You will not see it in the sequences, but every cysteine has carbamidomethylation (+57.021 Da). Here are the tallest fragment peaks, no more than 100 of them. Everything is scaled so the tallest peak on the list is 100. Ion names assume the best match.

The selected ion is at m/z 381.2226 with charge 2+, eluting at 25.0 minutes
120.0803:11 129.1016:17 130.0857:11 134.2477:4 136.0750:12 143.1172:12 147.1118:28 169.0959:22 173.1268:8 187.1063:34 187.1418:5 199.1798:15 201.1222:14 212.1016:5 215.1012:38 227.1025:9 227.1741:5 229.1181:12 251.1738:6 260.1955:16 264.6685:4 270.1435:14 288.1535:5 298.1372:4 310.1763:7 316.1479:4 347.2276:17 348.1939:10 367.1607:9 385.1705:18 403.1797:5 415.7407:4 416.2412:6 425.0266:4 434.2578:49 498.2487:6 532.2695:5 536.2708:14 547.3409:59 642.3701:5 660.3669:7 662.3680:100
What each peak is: y1 147.1118, y2 260.1955, y3 347.2276, y4 434.2578, y5 547.3409, y6 662.3680, b2 215.1012, y1-H2O 129.1016, y1-NH3 130.0857, b3-H2O 310.1763, a2 187.1063, internal-IS-CO 173.1268, internal-IS 201.1222, internal-DI 229.1181, internal-ISS-H2O 270.1435, internal-ISS 288.1535, internal-DIS-H2O 298.1372, internal-DIS 316.1479, internal-DISS 403.1797
Top candidate: VDISSIK
Estimated probability: 0.99
Competing matches: none found
Intensity explained: 69%
Cleavages seen: 6 of 6
Species: Caenorhabditis elegans
Stretches of unproven order: none

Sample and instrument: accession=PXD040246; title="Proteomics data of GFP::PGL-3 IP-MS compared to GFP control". Organism(s): Caenorhabditis elegans. Sample details: material: embryos; treatment: heat stress (26 °C); extract: GFP-Trap immunoprecipitation. Protein digestion was performed with trypsin. Peptides were fragmented with HCD and the spectra were recorded on Orbitrap Exploris 480.